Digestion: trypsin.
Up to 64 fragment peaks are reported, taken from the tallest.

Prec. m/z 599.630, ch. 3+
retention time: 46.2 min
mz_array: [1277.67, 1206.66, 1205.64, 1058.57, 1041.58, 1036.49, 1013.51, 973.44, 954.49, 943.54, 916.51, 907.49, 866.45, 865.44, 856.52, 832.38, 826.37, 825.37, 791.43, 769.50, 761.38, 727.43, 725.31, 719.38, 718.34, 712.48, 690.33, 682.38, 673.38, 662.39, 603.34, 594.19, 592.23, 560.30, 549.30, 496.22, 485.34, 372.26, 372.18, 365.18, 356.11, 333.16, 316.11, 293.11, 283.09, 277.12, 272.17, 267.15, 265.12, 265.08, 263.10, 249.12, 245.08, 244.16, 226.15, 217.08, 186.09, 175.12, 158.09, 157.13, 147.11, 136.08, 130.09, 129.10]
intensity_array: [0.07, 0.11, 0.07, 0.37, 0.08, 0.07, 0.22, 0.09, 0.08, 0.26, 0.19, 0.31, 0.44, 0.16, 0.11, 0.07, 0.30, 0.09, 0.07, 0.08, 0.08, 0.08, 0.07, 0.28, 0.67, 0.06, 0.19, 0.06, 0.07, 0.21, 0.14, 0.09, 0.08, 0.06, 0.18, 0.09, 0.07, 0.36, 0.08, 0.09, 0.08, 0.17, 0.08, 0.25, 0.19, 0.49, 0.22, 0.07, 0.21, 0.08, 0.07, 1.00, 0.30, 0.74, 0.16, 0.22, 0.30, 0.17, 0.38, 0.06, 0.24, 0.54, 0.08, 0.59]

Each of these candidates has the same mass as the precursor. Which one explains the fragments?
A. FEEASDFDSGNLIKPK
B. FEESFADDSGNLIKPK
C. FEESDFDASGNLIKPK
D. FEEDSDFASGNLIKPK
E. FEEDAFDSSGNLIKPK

E = FEEDAFDSSGNLIKPK. For the b and y ions, the match counts are 8 for A, 8 for B, 8 for C, 8 for D and 13 for E.

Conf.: 0.99
Peak assignments: {"a2": 249.12, "y2": 244.16, "y1-H2O": 129.10, "b2": 277.12, "y10": 1058.57, "y3": 372.26, "y9": 943.54, "y1": 147.11, "y2-H2O": 226.15, "y11++": 603.34, "y8": 856.52, "y1-NH3": 130.09, "b5": 592.23, "int(EDA)": 316.11, "y7": 769.50, "y4": 485.34, "y11": 1205.64, "y6": 712.48}